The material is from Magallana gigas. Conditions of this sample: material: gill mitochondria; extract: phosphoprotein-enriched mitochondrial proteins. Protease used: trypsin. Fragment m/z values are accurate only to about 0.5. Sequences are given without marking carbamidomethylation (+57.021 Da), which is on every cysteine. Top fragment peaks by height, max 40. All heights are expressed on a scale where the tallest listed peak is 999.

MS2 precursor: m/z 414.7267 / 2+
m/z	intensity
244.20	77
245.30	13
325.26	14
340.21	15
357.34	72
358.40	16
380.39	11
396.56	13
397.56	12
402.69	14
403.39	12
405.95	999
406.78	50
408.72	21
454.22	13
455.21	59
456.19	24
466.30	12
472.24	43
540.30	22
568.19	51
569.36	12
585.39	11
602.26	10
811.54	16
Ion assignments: [(357.34, "y3"), (455.21, "b4-NH3"), (568.19, "b5-NH3"), (405.95, "prec-H2O^2"), (358.40, "y3 iso1"), (456.19, "b4-NH3 iso1"), (569.36, "b5-NH3 iso1")]
ID: QDLDLPK
Estimated probability: 95%
Other contenders: none found
Modified residues: none
Molecular formula: C36H61N9O13
Explained intensity: 76%
Backbone bonds with an ion: 1 of 6
Residues the ladder does not order: Q1-D4, L5-K7